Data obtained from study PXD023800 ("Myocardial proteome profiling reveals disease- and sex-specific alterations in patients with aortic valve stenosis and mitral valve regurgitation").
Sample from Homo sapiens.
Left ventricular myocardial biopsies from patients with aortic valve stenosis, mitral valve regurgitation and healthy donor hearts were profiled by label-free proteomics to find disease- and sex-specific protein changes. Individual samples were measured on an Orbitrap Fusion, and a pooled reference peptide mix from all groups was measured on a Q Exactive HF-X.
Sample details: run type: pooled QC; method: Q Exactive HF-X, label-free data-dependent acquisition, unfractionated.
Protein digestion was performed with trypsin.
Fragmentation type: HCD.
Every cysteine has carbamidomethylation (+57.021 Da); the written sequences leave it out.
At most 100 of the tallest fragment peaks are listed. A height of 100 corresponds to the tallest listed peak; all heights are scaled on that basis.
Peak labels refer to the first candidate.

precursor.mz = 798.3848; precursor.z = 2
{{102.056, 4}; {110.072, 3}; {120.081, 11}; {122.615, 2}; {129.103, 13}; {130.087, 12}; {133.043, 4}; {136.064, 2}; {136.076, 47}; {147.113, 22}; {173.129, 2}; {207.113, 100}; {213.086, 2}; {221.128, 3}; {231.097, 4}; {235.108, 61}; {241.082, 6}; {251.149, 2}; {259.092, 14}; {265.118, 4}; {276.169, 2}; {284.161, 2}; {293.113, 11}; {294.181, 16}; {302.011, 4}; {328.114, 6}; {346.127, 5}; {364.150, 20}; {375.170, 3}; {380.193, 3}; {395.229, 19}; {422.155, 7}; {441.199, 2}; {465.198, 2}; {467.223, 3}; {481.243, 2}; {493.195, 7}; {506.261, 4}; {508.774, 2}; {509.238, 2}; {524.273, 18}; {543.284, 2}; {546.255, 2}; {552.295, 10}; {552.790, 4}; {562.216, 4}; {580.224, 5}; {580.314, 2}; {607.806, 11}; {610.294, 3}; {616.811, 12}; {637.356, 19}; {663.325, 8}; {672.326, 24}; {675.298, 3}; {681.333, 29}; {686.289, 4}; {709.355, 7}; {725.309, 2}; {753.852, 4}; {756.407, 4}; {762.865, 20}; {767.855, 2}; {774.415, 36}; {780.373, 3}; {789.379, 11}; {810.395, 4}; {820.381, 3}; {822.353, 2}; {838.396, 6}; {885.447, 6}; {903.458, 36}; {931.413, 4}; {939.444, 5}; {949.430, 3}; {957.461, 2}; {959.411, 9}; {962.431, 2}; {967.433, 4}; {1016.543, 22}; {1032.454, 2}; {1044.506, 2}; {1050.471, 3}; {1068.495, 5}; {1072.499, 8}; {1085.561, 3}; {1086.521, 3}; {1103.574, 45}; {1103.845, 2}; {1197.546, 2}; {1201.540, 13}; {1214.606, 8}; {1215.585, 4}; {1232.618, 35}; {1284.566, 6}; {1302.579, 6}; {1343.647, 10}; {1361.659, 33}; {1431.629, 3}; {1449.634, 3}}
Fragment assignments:
y1 147.113
y2 294.181
y3 395.229
y4 524.273
y5 637.356
y6 774.415
y7 903.458
y8 1016.543
y8²⁺ 508.774
y9 1103.574
y9²⁺ 552.295
y10 1232.618
y10²⁺ 616.811
y11 1361.659
y11²⁺ 681.333
y12²⁺ 762.865
b2 235.108
b3 364.150
b4 493.195
b5 580.224
b7 822.353
b8 959.411
b9 1072.499
b10 1201.540
b11 1302.579
y1-H2O 129.103
y1-NH3 130.087
y2-H2O 276.169
y4-H2O 506.261
y6-H2O 756.407
y7-H2O 885.447
y9-H2O 1085.561
y9-H2O²⁺ 543.284
y10-H2O 1214.606
y10-NH3 1215.585
y10-H2O²⁺ 607.806
y11-H2O 1343.647
y11-H2O²⁺ 672.326
b5-H2O 562.216
b6-H2O 675.298
b11-H2O 1284.566
a2 207.113
a4 465.198
a8 931.413
a9 1044.506
p-H2O²⁺ 789.379
ET-H2O internal 213.086
ET internal 231.097
EE-H2O internal 241.082
HL internal 251.149
EE internal 259.092
YE-CO internal 265.118
YE internal 293.113
EES-H2O internal 328.114
EES internal 346.127
LEH internal 380.193
YEE internal 422.155
SLEH internal 467.223
HLET internal 481.243
EHLE internal 509.238
Imm-E 102.056
Imm-H 110.072
Imm-F 120.081
Imm-Y 136.076
Interpretation: AYEESLEHLETFK
Chance of being right: 99%
Modifications: none
Elemental formula: C72H106N16O25
Precursor mass error: +2.2 ppm
Intensity explained: 88%
Bonds covered: 12 of 12
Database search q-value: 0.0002
Observed mass: 1594.755 Da
Cleavage: one end was not made by the enzyme
Residues whose order the peaks leave open: none